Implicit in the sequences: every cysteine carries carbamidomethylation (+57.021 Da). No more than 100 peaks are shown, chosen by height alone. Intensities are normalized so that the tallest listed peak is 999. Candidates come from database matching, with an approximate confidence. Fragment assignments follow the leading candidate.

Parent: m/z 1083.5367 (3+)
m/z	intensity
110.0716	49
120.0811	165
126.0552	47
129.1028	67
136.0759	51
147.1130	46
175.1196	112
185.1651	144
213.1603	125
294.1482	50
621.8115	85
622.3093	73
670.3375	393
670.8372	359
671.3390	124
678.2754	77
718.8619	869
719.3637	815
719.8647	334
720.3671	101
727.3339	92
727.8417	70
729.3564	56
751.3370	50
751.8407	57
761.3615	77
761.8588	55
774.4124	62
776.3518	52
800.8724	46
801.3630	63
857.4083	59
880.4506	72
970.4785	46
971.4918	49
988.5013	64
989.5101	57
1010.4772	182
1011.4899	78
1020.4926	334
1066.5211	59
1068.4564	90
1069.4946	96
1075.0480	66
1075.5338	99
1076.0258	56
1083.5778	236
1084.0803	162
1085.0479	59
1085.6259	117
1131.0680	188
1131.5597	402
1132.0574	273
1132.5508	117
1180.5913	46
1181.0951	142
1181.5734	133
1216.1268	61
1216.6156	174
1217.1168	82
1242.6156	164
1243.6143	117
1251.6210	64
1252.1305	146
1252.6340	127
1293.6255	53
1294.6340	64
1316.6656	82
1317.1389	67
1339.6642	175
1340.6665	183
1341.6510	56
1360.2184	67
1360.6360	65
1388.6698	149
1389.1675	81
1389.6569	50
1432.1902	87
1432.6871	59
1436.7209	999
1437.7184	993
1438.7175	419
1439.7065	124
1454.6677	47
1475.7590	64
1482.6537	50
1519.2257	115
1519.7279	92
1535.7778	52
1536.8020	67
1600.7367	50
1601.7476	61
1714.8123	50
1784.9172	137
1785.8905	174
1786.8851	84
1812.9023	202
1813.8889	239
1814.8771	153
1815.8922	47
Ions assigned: nothing assigned
Candidates: unknown
Neutral mass: 3247.588 Da

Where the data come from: The sample material stems from Homo sapiens. Recorded for this sample: material: integrin adhesion complexes from keratinocytes; time: 72 h culture; extract: DTBP-crosslinked integrin adhesion complex isolation, in-gel trypsin digestion. The proteins had been digested by trypsin. Measured on Q Exactive HF.